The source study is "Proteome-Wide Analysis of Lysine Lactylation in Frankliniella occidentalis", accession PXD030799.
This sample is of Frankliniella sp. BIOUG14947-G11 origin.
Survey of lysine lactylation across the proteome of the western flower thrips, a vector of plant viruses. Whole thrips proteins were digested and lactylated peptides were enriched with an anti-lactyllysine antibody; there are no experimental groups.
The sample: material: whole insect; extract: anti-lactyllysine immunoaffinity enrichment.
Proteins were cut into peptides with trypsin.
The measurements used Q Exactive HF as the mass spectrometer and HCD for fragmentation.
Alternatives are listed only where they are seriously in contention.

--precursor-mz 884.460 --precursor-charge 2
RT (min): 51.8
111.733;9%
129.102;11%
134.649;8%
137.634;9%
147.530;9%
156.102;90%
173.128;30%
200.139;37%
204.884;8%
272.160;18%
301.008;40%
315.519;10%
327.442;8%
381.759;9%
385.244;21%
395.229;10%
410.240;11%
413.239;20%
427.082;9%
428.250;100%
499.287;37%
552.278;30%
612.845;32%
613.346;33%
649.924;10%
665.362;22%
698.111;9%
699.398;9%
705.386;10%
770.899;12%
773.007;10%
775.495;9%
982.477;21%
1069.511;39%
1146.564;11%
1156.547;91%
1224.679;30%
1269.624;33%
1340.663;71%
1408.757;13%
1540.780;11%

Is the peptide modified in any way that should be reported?
Affirmative: lactylation on K3.

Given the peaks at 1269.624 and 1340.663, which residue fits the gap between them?
Taking the difference yields 71.039, in agreement with alanine (A), residue mass 71.037.

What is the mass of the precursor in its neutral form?
A neutral mass of 1766.905 Da follows from (m/z − 1.00728) × 2.

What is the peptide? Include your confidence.
NLK(lac)ALSSSTELGNFSK, 90%

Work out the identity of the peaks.
y5 at 552.278, y6 at 665.362, y9 at 982.477, y10 at 1069.511, y11 at 1156.547, y12 at 1269.624, y13 at 1340.663, y14 at 1540.780, y14^2 at 770.899, b3 at 428.250, b4 at 499.287, b6 at 699.398, y1-H2O at 129.102, b3-H2O at 410.240, a2 at 200.139, internal K(lac)A at 272.160, internal LK(lac)A at 385.244

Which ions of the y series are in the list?
y5, y6, y9, y10, y11, y12, y13 and y14.

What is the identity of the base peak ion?
m/z 428.250 represents b3, namely the first 3 residues (NLK), charge 1+.